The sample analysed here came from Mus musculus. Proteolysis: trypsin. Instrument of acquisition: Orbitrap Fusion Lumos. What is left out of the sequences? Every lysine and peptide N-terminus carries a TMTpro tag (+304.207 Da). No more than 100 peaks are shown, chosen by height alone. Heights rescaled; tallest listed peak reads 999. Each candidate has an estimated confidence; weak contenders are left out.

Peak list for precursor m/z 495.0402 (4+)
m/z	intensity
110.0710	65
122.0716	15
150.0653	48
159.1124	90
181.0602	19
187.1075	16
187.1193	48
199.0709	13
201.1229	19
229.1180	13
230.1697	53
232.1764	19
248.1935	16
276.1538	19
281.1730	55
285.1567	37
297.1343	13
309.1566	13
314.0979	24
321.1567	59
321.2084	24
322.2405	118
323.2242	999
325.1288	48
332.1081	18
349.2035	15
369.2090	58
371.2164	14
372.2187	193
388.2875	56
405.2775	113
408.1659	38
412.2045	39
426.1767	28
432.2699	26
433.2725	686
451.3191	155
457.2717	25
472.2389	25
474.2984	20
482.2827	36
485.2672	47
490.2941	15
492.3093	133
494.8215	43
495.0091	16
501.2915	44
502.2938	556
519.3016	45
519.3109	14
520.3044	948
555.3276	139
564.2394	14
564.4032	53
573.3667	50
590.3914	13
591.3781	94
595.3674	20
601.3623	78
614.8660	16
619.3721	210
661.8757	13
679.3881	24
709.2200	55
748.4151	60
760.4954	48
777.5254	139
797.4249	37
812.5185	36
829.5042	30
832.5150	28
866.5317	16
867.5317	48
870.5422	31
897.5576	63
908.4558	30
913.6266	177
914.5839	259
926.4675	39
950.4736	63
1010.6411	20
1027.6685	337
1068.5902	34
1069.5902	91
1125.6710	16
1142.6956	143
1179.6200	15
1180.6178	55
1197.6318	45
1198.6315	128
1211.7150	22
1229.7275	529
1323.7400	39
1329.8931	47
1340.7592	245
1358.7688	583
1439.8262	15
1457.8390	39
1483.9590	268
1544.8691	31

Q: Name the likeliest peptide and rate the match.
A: QSVESDIHGLRK (near certain)

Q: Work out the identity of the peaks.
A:
451.3191  y1
777.5254  y4
914.5839  y5
1027.6685  y6
1142.6956  y7
1229.7275  y8
1358.7688  y9
1457.8390  y10
1544.8691  y11
433.2725  b1
520.3044  b2
619.3721  b3
748.4151  b4
950.4736  b6
590.3914  y2-NH3
760.4954  y4-NH3
897.5576  y5-NH3
1010.6411  y6-NH3
1125.6710  y7-NH3
1211.7150  y8-H2O
1340.7592  y9-H2O
1439.8262  y10-H2O
502.2938  b2-H2O
601.3623  b3-H2O
405.2775  a1
492.3093  a2
591.3781  a3
159.1124  int(SV-CO)
187.1075  int(SV)
201.1229  int(VE-CO)
229.1180  int(VE)
314.0979  int(ESD-H2O)
332.1081  int(ESD)
110.0710  immonium H

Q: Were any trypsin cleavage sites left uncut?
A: After R11; 1 in total.

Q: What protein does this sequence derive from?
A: Keratin, type I cytoskeletal 18 (Krt18, P05784), residues 169 to 180.

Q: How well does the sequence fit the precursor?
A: The calculated value is m/z 495.0398, and the resulting error is +0.8 ppm.

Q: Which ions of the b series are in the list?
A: b1, b2, b3, b4 and b6.